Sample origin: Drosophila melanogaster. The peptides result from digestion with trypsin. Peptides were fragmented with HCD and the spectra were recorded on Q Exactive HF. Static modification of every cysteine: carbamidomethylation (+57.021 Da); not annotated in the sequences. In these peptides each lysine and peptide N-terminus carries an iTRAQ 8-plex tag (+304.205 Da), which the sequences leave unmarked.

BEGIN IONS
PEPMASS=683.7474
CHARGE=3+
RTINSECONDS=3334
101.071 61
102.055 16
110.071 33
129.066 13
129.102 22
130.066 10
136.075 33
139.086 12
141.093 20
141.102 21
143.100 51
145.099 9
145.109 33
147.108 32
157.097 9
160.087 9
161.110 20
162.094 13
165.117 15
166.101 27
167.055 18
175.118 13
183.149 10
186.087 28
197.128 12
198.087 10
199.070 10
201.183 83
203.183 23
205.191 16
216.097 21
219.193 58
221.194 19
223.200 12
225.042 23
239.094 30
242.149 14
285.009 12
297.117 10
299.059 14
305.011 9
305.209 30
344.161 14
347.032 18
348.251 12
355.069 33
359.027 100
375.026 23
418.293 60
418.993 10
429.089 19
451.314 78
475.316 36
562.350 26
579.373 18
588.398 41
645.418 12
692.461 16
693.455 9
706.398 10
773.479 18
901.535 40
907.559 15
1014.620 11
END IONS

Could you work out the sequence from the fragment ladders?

From precursor m/z 683.7474 and charge 3+, the neutral mass comes to 2048.220 Da.

y ladder, starting at 19.018 for water plus a proton, read from the C-terminus:
y1 451.314: +432.296 = K(+304.21)
y2 579.373: +128.059 = Q
y3 692.461: +113.088 = L/I
y5 907.559: +215.098 = possibly N + T, or Q + S
MH+ minus the last y ion: 1141.67 = an unread stretch

The b series is read from the N-terminus and starts from a proton (1.007):
b1 418.293: +417.286 = L/I with the terminal +304.21
b2 475.316: +57.023 = G
b3 588.398: +113.082 = L/I
b4 645.418: +57.020 = G
b5 773.479: +128.061 = Q
b6 901.535: +128.056 = Q
b7 1014.620: +113.085 = L/I

Across the two ladders, b 1014.620 to the complement of y 907.559: 128.06 = Q

Partial sequence: LGLGQQLQ[215.098 Da]LQK. I and L are not distinguished.

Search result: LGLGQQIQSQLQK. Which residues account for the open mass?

215.098 = SQ (calculated 215.091)
Calculated mass 2048.220 Da; observed 2048.220 Da.

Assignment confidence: 99%
Peak labels: {"101.071": "imm(Q)", "305.209": "intact tag", "418.293": "b(1)", "451.314": "y(1)", "475.316": "b(2)", "562.350": "y(2)-NH3", "579.373": "y(2)", "588.398": "b(3)", "645.418": "b(4)", "692.461": "y(3)", "773.479": "b(5)", "901.535": "b(6)", "907.559": "y(5)", "1014.620": "b(7)"}